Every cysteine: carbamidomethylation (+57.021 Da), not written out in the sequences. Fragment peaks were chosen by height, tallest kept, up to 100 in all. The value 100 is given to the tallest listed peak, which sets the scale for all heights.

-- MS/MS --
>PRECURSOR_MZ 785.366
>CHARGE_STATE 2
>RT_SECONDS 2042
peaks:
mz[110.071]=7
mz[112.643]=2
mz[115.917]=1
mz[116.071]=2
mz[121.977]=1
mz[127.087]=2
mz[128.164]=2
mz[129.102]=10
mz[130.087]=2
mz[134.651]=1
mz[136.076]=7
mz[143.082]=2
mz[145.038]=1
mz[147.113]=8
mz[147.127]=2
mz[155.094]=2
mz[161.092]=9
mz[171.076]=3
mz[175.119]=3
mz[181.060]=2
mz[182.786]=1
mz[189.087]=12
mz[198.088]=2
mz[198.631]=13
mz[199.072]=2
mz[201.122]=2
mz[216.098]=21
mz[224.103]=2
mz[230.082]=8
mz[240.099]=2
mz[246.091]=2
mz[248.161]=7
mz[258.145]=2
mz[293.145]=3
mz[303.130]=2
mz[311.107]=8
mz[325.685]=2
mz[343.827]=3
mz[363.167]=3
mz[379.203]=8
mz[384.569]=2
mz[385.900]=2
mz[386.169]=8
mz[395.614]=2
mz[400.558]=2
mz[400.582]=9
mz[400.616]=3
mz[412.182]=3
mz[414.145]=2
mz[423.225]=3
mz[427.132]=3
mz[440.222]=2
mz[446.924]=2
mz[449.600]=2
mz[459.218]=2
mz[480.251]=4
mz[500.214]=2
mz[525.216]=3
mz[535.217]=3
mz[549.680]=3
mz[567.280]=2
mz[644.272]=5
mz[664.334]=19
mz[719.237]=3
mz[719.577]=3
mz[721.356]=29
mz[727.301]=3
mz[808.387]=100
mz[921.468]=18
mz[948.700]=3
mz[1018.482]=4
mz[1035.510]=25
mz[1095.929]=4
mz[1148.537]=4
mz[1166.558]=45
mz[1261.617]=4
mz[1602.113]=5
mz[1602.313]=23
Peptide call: TSSQMNISGPSTMTK (99%)
Mods: none
Explained intensity: 66%
Bond coverage: 12 of 14
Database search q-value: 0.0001
Measured neutral mass: 1568.717 Da
Assigned peaks: 808.387 is y8 | 1166.558 is y11 | 721.356 is y7 | 1035.510 is y10 | 216.098 is int. SQ | 664.334 is y6 | 921.468 is y9 | 189.087 is b2 | 129.102 is y1-H2O | 161.092 is a2 | 379.203 is y3 | 147.113 is y1 | 386.169 is b4-H2O | 248.161 is y2 | 480.251 is y4 | 1148.537 is y11-H2O | 1018.482 is y10-NH3 | 171.076 is b2-H2O | 535.217 is b5 | 303.130 is int. SSQ | 258.145 is int. ISG | 567.280 is y5 | 246.091 is int. MN | 198.088 is int. SQ-H2O | 130.087 is y1-NH3 | 201.122 is int. IS

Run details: organism=Schistosoma mansoni. The sample: material: esophageal fragment; time: adult, 45 days after mouse infection. Enzymatic digestion was performed using trypsin.